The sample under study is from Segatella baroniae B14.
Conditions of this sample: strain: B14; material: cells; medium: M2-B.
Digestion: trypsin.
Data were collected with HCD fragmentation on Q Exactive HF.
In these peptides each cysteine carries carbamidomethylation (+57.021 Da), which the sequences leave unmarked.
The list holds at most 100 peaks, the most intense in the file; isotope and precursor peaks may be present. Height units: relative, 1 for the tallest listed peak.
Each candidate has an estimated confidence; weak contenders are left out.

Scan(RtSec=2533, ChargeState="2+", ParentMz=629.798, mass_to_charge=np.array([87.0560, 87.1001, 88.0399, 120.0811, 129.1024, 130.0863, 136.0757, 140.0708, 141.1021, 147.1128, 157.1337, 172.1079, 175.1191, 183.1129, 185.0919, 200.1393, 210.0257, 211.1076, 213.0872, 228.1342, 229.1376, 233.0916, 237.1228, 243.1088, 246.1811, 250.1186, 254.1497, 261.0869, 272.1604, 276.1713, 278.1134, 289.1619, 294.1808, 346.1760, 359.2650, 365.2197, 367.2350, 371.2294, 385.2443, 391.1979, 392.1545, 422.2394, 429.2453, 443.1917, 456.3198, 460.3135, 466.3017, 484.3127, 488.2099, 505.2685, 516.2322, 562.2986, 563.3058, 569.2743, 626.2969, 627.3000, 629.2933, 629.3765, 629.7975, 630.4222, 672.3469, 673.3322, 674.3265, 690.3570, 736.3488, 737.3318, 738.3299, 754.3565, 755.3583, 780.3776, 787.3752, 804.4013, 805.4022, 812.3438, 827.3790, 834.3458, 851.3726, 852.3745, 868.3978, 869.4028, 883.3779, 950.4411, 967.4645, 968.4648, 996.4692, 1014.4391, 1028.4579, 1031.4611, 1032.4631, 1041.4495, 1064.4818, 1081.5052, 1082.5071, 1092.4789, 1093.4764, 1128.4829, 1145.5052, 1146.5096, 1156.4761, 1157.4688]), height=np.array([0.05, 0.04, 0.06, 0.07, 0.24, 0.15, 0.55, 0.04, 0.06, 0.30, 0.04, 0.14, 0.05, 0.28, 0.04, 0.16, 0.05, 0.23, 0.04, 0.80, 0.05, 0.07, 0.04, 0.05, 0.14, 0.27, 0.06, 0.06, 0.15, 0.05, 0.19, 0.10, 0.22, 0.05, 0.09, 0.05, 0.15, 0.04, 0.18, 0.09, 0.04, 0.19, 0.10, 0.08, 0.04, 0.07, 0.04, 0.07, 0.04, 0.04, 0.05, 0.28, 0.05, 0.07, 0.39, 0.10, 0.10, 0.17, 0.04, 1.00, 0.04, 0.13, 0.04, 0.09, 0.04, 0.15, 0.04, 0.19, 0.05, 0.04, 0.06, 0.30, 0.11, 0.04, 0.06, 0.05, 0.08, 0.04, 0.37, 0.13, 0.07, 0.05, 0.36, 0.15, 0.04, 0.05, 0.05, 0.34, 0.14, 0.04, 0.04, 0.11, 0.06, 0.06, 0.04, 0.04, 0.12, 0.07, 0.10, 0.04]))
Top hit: INYNQGM(+15.99)GAFK (0.99)
PTMs: oxidation on M7; Chemical formula: C55H83N15O17S; Intensity explained: 62%; Backbone bonds with an ion: 10 of 10; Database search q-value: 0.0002; Taxon: Segatella baroniae; Observed mass: 1257.581 Da
Fragment assignments: y1 +K = 147.11, y2 +F = 294.18, y3 +A = 365.22, y4 +G = 422.24, y5 +M(+15.99) = 569.27, y6 +G = 626.30, y7 +Q = 754.36, y8 +N = 868.40, y9 +Y = 1031.46, y9^2 = 516.23, y10 +N = 1145.51, b2 +IN = 228.13, b3 +Y = 391.20, y1-H2O = 129.10, y1-NH3 = 130.09, y2-H2O = 276.17, y6-CH4SO = 562.30, y7-CH4SO = 690.36, y7-NH3 = 737.33, y8-CH4SO = 804.40, y8-NH3 = 851.37, y9-CH4SO = 967.46, y9-NH3 = 1014.44, y10-CH4SO = 1081.51, y10-NH3 = 1128.48, b2-NH3 = 211.11, b4-NH3 = 488.21, a2 = 200.14, precursor^2 = 629.80, int. NQ = 243.11, int. NY-CO = 250.12, int. NY = 278.11, int. NYN = 392.15, immonium N = 87.06, immonium F = 120.08, immonium Y = 136.08, b2 13C = 229.14, y6-CH4SO 13C = 563.31, y6 13C = 627.30, y7-NH3 13C = 738.33, y7 13C = 755.36, y8-CH4SO 13C = 805.40, y8-NH3 13C = 852.37, y8 13C = 869.40, y9-CH4SO 13C = 968.46, y9 13C = 1032.46, y10-CH4SO 13C = 1082.51, y10 13C = 1146.51